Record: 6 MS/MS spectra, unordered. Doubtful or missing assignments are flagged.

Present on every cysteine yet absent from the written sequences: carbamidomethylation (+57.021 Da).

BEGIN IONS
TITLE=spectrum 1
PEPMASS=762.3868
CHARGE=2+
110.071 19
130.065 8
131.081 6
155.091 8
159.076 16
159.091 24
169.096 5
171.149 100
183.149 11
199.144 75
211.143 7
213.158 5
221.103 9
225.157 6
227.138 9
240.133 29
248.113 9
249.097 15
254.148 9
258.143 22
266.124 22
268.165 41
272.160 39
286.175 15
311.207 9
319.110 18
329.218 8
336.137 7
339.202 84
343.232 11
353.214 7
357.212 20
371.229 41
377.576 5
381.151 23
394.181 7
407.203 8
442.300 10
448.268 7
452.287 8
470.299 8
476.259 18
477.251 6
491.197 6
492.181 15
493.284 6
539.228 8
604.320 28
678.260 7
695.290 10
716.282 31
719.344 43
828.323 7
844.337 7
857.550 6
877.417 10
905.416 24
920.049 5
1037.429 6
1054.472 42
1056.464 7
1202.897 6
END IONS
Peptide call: not identified
Neutral mass: 1522.759 Da

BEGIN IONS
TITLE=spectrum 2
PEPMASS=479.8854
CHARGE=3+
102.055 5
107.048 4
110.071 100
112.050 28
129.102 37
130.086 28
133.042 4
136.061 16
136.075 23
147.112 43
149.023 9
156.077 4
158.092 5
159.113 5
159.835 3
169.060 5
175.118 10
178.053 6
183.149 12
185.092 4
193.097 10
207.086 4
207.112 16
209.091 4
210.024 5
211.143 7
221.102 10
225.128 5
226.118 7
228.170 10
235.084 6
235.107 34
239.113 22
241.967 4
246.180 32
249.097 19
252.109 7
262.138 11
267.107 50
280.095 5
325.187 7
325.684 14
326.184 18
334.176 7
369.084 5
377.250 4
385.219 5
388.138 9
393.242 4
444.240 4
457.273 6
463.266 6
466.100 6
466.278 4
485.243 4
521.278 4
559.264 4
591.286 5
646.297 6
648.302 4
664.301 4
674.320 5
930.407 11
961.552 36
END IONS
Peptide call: HEPINHSDM(+15.99)VDK (high)
Calculated monoisotopic mass: 1436.6354 Da
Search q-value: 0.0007
Neutral mass: 1436.634 Da
Order not shown by the fragments: H1-E2, P3-N5, H6-D8, M9-V10
Annotation: 102.055 is imm(E), 110.071 is imm(H), 129.102 is y1-H2O, 130.086 is y1-NH3, 147.112 is y1, 239.113 is a2, 249.097 is b2-H2O, 262.138 is y2, 267.107 is b2, 325.187 is internal-PIN, 444.240 is y4-CH4SO, 591.286 is b5, 646.297 is y6-CH4SO, 664.301 is internal-PINHSD, 930.407 is b8

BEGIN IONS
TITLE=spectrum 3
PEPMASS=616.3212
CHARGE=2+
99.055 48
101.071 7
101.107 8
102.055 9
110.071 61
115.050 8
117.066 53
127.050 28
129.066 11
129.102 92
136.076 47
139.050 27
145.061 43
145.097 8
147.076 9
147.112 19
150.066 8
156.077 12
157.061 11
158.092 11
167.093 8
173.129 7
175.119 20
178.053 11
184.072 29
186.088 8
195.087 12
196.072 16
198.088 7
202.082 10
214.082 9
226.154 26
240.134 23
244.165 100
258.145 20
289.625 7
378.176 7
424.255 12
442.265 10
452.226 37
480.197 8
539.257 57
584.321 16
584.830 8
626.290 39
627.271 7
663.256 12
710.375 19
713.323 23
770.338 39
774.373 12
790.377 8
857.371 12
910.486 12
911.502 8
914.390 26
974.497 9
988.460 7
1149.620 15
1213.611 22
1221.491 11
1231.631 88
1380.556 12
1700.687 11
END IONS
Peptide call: KETVM(+15.99)GQPTPK (very high)
Calculated monoisotopic mass: 1230.6278 Da
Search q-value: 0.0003
Neutral mass: 1230.628 Da
Order not shown by the fragments: K1-E2, T3-V4, M5-Q7, P8-T9
Annotation: 101.071 is imm(Q), 101.107 is a1, 102.055 is imm(E), 129.102 is y1-H2O, 147.112 is y1, 226.154 is y2-H2O, 240.134 is b2-H2O, 244.165 is y2, 258.145 is b2, 424.255 is y4-H2O, 442.265 is y4, 584.321 is precursor-CH4SO++, 774.373 is y7, 790.377 is b7, 974.497 is y9, 1231.631 is precursor

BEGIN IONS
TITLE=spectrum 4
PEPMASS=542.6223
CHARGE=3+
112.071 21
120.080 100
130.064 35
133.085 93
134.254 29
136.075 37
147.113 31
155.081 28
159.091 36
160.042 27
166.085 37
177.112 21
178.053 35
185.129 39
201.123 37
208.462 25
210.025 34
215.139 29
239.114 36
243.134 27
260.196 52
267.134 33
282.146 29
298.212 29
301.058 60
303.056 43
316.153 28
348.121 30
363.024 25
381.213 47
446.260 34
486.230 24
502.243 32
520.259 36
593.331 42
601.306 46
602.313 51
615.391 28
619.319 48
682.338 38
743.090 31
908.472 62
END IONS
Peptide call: HTPPSVVSDLFADIK (very high)
Calculated monoisotopic mass: 1624.8461 Da
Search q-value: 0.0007
Neutral mass: 1624.845 Da
Order not shown by the fragments: H1-T2, P3-V6, S8-L10, A12-D13
Annotation: 120.080 is imm(F), 147.113 is y1, 239.114 is b2, 260.196 is y2, 282.146 is internal-PPS, 381.213 is internal-PPSV, 446.260 is y4, 502.243 is b5-H2O, 593.331 is y5, 601.306 is b6-H2O, 619.319 is b6, 908.472 is y8

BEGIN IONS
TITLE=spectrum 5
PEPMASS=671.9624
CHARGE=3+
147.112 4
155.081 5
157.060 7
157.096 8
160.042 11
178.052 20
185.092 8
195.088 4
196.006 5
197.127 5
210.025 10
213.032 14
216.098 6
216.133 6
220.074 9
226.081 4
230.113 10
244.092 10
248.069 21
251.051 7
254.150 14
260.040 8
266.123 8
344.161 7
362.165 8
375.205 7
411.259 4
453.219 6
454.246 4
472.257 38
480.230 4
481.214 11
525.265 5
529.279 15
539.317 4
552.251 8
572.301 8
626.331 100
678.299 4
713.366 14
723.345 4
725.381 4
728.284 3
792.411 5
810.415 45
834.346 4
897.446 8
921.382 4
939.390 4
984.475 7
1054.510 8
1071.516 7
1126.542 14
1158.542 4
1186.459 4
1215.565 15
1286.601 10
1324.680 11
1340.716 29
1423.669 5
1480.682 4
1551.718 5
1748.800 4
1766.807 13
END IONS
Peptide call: SCSQAGHAGSSSSPSPGPPMK (very high)
Calculated monoisotopic mass: 2012.8680 Da
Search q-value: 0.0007
Neutral mass: 2012.865 Da
Order not shown by the fragments: S1-C2, S3-Q4, P19-M20
Annotation: 147.112 is y1, 155.081 is internal-PG, 157.096 is internal-SP-CO, 185.092 is internal-SP, 195.088 is internal-GH, 216.098 is internal-SQ, 220.074 is a2, 248.069 is b2, 266.123 is internal-AGH, 375.205 is y3, 454.246 is y4-H2O, 472.257 is y4, 529.279 is y5, 626.331 is y6, 713.366 is y7, 792.411 is y8-H2O, 810.415 is y8, 897.446 is y9, 984.475 is y10, 1071.516 is y11, 1158.542 is y12, 1186.459 is b13-H2O, 1215.565 is y13, 1286.601 is y14, 1423.669 is y15, 1480.682 is y16, 1551.718 is y17, 1748.800 is y19-H2O, 1766.807 is y19

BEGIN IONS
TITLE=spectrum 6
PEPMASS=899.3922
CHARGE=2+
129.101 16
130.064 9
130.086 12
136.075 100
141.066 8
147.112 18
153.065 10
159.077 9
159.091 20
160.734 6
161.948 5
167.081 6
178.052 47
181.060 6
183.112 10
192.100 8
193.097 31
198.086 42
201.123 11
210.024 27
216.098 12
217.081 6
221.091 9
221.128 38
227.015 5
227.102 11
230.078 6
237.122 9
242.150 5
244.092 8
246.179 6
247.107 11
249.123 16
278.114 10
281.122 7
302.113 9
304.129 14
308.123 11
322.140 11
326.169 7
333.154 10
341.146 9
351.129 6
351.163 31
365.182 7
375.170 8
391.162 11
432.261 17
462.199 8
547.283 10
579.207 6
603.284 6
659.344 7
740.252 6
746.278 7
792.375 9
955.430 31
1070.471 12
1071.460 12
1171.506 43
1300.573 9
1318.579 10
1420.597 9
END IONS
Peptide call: ASGYTFTDYNMDWVK (very high)
Calculated monoisotopic mass: 1796.7716 Da
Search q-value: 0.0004
Neutral mass: 1796.770 Da
Order not shown by the fragments: A1-S2, Y4-T5, N10-M11
Annotation: 129.101 is y1-H2O, 130.086 is y1-NH3, 136.075 is imm(Y), 141.066 is b2-H2O, 147.112 is y1, 159.077 is b2, 159.091 is imm(W), 193.097 is internal-GY-CO, 198.086 is b3-H2O, 216.098 is b3, 217.081 is internal-TD, 221.091 is internal-GY, 221.128 is internal-TF-CO, 246.179 is y2, 249.123 is internal-TF, 278.114 is internal-YN, 302.113 is internal-DW, 304.129 is internal-GYT-H2O, 308.123 is internal-SGY, 322.140 is internal-GYT, 432.261 is y3, 462.199 is b5-H2O, 547.283 is y4, 792.375 is y6, 955.430 is y7, 1070.471 is y8, 1171.506 is y9, 1300.573 is y10-H2O, 1318.579 is y10

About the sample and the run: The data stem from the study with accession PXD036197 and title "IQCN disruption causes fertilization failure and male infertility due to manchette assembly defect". Species: Mus musculus. The study examines how loss of the IQ-motif protein IQCN causes sperm head defects and fertilization failure. Calmodulin was immunoprecipitated from testes of wild-type and Iqcn knockout mice (two per group) and co-precipitated proteins were quantified label-free by LC-MS to find calmodulin-binding proteins altered by IQCN loss. Digestion of the proteins employed trypsin. Mass spectrometer used: Q Exactive HF. Where isotope peaks gave a fragment's charge, it was converted to its singly charged m/z.